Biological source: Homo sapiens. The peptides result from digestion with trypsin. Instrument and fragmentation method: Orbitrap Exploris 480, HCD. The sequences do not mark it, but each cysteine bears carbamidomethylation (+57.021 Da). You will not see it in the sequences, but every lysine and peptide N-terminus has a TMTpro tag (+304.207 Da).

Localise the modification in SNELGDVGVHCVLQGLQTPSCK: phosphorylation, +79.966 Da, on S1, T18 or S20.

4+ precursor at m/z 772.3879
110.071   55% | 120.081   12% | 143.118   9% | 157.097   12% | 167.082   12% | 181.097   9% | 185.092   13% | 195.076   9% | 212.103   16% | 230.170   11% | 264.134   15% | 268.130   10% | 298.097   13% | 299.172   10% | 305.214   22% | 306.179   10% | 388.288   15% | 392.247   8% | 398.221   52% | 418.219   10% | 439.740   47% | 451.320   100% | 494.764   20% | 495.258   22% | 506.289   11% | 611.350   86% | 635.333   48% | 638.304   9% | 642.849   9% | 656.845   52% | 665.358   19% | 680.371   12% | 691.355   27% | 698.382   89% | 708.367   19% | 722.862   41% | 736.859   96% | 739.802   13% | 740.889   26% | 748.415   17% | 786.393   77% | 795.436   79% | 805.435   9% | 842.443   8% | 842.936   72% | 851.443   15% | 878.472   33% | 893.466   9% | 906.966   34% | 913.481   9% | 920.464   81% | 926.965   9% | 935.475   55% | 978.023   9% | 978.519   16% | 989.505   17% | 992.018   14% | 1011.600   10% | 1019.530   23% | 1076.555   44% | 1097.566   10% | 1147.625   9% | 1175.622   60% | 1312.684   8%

The observation of y4^2+ at 398.221, y3 at 698.382 and y4 at 795.436 is consistent with T18 and inconsistent with S20. For b11^2+ at 736.859, b12^2+ at 786.393 and b6 at 920.464, T18 gives a match and placement on S1 gives none. Modified at T18: SNELGDVGVHCVLQGLQT[Phospho]PSCK.

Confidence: 99%
Fragment ions:
| m/z | ion |
|---|---|
| 451.320 | y1 |
| 611.350 | y2 |
| 306.179 | y2^2+ |
| 698.382 | y3 |
| 795.436 | y4 |
| 398.221 | y4^2+ |
| 392.247 | b1 |
| 506.289 | b2 |
| 635.333 | b3 |
| 748.415 | b4 |
| 805.435 | b5 |
| 920.464 | b6 |
| 1019.530 | b7 |
| 1076.555 | b8 |
| 1175.622 | b9 |
| 1312.684 | b10 |
| 656.845 | b10^2+ |
| 736.859 | b11^2+ |
| 786.393 | b12^2+ |
| 842.936 | b13^2+ |
| 906.966 | b14^2+ |
| 935.475 | b15^2+ |
| 992.018 | b16^2+ |
| 680.371 | y3-H2O |
| 878.472 | y5-H3PO4 |
| 439.740 | y5-H3PO4^2+ |
| 926.965 | b15-NH3^2+ |
| 1097.566 | b18-H3PO4^2+ |
| 1147.625 | a9 |
| 157.097 | VG internal |
| 167.082 | PS-H2O internal |
| 185.092 | PS internal |
| 298.097 | HC internal |
| 299.172 | LQG internal |
| 110.071 | Imm-H |
| 305.214 | cleaved tag |